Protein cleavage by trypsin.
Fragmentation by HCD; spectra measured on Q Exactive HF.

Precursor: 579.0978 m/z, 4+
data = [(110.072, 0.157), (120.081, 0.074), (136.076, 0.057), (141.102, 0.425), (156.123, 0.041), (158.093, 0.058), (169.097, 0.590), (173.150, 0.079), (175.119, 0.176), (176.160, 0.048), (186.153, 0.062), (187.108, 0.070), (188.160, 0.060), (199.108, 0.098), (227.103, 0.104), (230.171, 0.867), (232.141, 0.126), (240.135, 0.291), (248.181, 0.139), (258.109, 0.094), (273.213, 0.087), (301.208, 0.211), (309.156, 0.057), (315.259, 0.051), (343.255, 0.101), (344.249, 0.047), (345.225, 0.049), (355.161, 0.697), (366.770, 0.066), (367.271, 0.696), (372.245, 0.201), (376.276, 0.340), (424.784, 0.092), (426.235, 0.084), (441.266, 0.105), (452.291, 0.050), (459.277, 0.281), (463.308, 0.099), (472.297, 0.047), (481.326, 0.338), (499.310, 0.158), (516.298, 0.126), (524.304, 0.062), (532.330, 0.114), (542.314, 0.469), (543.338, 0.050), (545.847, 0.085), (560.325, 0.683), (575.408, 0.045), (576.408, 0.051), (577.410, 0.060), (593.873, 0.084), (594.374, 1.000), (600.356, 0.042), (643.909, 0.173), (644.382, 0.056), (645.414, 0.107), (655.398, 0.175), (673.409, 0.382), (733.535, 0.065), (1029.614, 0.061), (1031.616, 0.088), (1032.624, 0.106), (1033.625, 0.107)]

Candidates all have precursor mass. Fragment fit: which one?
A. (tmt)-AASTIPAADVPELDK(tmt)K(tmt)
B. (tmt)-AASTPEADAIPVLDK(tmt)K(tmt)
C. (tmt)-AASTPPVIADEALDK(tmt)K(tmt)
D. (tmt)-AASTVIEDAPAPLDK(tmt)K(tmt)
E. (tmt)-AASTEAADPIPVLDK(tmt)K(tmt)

Pick A, (tmt)-AASTIPAADVPELDK(tmt)K(tmt). Matches among the b and y ions: 13 for A, 9 for B, 9 for C, 9 for D and 9 for E.

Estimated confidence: 0.99
Interpreted peaks: 141.102 int(PA-CO) | 169.097 int(PA) | 199.108 int(PE-CO) | 227.103 int(PE) | 230.171 cleaved tag | 240.135 int(PAA) | 258.109 int(AAD) | 273.213 a1 | 301.208 b1 | 344.249 a2 | 355.161 int(PAAD) | 367.271 y2 2+ | 372.245 b2 | 376.276 y1 | 424.784 y3 2+ | 441.266 b3-H2O | 459.277 b3 | 481.326 y4 2+ | 532.330 a4 | 542.314 b4-H2O | 545.847 y5 2+ | 560.325 b4 | 594.374 y6 2+ | 643.909 y7 2+ | 645.414 a5 | 655.398 b5-H2O | 673.409 b5 | 733.535 y2